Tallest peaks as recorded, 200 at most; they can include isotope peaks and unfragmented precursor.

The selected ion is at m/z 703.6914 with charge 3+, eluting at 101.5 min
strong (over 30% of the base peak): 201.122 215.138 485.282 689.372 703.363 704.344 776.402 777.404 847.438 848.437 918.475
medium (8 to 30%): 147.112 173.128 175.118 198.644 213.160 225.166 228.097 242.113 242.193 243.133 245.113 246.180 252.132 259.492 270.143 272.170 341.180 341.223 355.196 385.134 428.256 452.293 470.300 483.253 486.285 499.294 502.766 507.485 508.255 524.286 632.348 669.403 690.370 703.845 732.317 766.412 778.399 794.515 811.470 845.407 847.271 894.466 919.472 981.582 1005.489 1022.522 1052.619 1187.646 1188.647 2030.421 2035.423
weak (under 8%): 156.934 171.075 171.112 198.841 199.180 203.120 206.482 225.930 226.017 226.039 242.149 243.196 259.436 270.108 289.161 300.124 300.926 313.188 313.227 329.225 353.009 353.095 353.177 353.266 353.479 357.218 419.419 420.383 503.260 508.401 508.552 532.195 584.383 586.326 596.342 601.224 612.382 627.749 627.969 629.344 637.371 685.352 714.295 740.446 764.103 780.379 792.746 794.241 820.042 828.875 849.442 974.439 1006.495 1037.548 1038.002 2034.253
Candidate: LEPGDDFSLIQQEIFMVK
Confidence: fairly high
Mods: none | Formula: C96H149N21O30S | Calculated mass: 2108.0500 Da | Precursor mass error: +1.1 ppm | Cleavages seen: 9 of 17 | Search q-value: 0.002 | Taxon: Homo sapiens
Assigned peaks:
  147.112 y1
  215.138 a2
  243.133 b2
  246.180 y2
  502.766 y8-H2O++
  503.260 y8-NH3++
  524.286 y4
  637.371 y5
  766.412 y6
  894.466 y7
  974.439 b9
  1005.489 y8-NH3
  1006.495 y8-NH3 M+1
  1022.522 y8

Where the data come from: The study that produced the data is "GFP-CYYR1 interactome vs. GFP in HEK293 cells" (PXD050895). Taxon: Homo sapiens. Sample details: strain: HEK293; material: cell lysate; extract: GFP-Trap affinity pull-down. Peptides were generated by digestion with trypsin. Setup: Q Exactive HF-X, HCD.